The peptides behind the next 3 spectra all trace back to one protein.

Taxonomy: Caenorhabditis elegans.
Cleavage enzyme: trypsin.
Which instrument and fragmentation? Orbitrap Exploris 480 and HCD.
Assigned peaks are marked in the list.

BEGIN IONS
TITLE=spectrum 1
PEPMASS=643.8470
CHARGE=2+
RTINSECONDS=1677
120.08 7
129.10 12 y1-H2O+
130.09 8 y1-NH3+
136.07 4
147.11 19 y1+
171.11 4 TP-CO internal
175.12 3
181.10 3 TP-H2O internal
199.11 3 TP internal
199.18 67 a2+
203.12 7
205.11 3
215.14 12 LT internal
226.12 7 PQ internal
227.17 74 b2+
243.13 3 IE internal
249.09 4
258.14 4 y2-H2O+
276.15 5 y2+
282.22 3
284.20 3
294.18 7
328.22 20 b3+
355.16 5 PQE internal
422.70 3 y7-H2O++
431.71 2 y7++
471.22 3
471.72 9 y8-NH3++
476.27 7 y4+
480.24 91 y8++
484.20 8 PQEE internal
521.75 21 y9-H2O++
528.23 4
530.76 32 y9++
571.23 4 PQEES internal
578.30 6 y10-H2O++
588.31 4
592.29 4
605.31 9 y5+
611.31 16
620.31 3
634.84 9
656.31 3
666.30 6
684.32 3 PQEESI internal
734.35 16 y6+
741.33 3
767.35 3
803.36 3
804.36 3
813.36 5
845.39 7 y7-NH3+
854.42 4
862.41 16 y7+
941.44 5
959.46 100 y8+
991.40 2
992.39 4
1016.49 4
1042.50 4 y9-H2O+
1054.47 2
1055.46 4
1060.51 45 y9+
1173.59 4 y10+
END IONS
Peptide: LLTPQEESIEK (0.99)

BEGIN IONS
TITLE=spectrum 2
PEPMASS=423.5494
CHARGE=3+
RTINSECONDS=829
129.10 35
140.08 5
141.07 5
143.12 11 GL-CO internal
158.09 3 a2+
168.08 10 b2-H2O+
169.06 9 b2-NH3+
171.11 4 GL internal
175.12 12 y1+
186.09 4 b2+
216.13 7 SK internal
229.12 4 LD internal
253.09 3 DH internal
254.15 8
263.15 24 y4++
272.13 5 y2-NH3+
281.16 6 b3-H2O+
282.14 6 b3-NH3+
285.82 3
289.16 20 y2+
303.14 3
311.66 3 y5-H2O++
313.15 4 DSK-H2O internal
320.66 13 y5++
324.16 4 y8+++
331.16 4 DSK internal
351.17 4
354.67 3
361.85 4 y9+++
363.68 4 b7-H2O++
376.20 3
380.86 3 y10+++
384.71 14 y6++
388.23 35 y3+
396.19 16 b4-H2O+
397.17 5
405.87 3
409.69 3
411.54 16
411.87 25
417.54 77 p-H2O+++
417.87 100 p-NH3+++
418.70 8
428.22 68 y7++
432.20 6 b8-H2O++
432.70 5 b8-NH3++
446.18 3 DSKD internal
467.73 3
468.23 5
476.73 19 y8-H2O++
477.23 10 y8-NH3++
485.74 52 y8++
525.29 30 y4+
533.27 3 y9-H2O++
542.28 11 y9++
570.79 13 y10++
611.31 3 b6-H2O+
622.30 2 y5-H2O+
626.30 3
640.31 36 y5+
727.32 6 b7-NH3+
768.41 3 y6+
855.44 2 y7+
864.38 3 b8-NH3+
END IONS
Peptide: QGLDSKDHVNR (0.99)

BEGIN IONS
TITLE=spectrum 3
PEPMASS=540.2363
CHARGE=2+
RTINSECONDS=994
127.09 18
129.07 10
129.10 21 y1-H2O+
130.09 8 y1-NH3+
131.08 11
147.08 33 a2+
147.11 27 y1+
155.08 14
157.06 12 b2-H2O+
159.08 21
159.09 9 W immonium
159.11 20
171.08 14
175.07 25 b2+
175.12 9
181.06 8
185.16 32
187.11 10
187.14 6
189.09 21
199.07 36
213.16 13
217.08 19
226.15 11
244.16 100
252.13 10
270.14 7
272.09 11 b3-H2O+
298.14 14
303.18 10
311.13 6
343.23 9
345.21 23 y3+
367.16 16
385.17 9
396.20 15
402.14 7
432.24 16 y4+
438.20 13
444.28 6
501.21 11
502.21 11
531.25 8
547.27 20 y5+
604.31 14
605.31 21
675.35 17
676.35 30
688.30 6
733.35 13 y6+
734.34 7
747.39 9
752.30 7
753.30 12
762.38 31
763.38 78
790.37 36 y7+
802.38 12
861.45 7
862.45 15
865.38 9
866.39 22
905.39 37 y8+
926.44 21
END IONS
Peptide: SSDGWDSPTK (0.95)

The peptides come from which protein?
Guanyl-specific ribonuclease pgl-3 (pgl-3, G5EBV6).

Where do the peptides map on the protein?
LLTPQEESIEK (224-234), QGLDSKDHVNR (430-440), SSDGWDSPTK (539-548).

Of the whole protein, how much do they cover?
In residues: 32 of 693, or 5%.